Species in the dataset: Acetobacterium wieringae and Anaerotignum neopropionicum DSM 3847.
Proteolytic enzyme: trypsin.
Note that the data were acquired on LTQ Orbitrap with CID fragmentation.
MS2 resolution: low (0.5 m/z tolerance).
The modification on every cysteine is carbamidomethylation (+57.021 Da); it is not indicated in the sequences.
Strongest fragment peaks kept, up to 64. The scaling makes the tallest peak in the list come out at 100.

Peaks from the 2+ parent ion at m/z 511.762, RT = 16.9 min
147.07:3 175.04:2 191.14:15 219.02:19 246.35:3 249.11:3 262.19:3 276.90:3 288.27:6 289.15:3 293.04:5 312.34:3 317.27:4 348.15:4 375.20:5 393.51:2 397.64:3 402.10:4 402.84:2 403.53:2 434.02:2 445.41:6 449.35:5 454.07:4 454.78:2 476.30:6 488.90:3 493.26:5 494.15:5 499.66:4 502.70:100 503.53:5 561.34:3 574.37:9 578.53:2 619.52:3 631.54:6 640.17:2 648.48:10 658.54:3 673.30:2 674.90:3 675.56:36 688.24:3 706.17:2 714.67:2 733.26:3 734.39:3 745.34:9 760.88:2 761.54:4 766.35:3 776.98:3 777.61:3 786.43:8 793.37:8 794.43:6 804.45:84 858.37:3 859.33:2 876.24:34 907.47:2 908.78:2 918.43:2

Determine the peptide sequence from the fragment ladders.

The neutral mass of the precursor (m/z 511.762, 2+) is 1021.509 Da.

We read the y series from the C-terminus, starting from water plus a proton (19.018):
y1 147.07: +128.05 = K/Q
y2 246.35: +99.28 = V
y3 317.27: +70.92 = A
y4 445.41: +128.14 = K/Q
y5 574.37: +128.96 = E
y6 675.56: +101.19 = T
y7 804.45: +128.89 = E
Remaining mass between the last y ion and MH+: 218.07 = a gap that may be A + F, or A + M(+15.99), or M + S (this step gives no order)

b ladder, read from the N-terminal end, beginning with a proton (1.007):
b2 219.02: +218.01 = a gap that may be A + F, or A + M(+15.99), or M + S (this step gives no order)
b3 348.15: +129.13 = E
b4 449.35: +101.20 = T
b ion 876.24: +426.89 = unidentified residues
Gap from the last b ion to MH+ - H2O: 128.27 = K/Q

The steps fix (218.01 Da)ETE(K/Q)AV(K/Q), where a mass stands for residues that they leave open.

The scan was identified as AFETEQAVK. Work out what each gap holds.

AF accounts for the 218.01 gap (calc. 218.106).
Calculated mass 1021.508 Da; observed 1021.509 Da.

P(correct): 0.99
Peaks accounted for:
147.07,y1
191.14,a2
219.02,b2
246.35,y2
317.27,y3
348.15,b3
445.41,y4
449.35,b4
502.70,parent-18^2
574.37,y5
675.56,y6
688.24,b6-18
786.43,y7-18
804.45,y7
858.37,b8-18
876.24,b8